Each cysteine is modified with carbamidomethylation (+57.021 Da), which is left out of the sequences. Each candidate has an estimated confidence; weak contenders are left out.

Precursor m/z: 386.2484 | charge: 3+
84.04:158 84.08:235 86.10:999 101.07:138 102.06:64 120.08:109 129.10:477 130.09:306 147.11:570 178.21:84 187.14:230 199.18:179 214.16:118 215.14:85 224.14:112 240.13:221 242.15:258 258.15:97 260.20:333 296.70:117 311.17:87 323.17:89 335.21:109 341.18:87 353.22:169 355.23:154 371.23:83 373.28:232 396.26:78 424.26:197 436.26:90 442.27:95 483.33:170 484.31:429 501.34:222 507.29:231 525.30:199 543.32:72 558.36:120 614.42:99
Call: ITNLVKN[+0.9840]ILK
Est. probability: 95%
Also possible: none
Calculated monoisotopic mass: 1155.7227 Da
Order not shown by the fragments: I1-T2, N3-L4, V5-N7
Fragment matches: 84.08 -> imm. K-NH3, 86.10 -> imm. L/I, 129.10 -> y1-H2O+, 130.09 -> y1-NH3+, 147.11 -> y1+, 187.14 -> y3++, 215.14 -> b2+, 260.20 -> y2+, 311.17 -> b3-H2O+, 373.28 -> y3+, 424.26 -> b4-H2O+, 442.27 -> b4+

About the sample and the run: Organism: Borreliella burgdorferi. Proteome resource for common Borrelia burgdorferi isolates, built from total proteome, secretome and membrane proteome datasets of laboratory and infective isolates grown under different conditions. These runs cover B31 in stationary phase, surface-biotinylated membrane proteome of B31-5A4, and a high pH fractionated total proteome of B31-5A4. The sample: run type: fraction series; strain: B31-5A4; extract: total proteome, high pH reversed-phase fractionation; fraction: fraction 12.